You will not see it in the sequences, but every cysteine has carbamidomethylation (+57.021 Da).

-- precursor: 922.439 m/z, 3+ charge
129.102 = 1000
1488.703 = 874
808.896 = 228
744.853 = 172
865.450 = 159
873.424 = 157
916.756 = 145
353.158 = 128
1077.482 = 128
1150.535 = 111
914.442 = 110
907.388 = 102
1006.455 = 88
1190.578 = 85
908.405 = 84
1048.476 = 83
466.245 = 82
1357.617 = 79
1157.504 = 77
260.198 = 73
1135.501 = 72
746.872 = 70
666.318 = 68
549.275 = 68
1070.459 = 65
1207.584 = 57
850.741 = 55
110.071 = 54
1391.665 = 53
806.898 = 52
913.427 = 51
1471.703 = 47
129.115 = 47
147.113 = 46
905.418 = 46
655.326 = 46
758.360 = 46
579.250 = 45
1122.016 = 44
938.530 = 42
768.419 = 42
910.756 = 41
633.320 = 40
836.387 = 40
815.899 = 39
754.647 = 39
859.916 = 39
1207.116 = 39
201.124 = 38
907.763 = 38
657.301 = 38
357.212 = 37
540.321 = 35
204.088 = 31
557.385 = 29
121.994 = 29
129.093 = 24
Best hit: TNHIGHTGYLNTVTVSPDGSLCASGGK plus a sodium ion in place of a proton (+21.982 Da), site not determined
Match confidence: 40%
Close rivals: n/a
Peak annotations:
129.102 y1-H2O+
916.756 parent-NH3+++
353.158 b3+
1150.535 y23++
1190.578 b11-H2O+
466.245 b4+
1357.617 y14+
1157.504 y12+
746.872 b14-NH3++
1070.459 y11+
850.741 y25+++
110.071 imm. H
1391.665 b13-NH3+
147.113 y1+
655.326 b12++
579.250 y6+
1122.016 y22++
836.387 y9+

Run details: The analysed material came from Mus musculus. The sample: material: primary myoblasts; genotype: floxed control (Tnf flox); time: 2 days differentiation; extract: cytoplasmic protein fraction. The protease here was trypsin. Measured on Orbitrap Exploris 480 (HCD).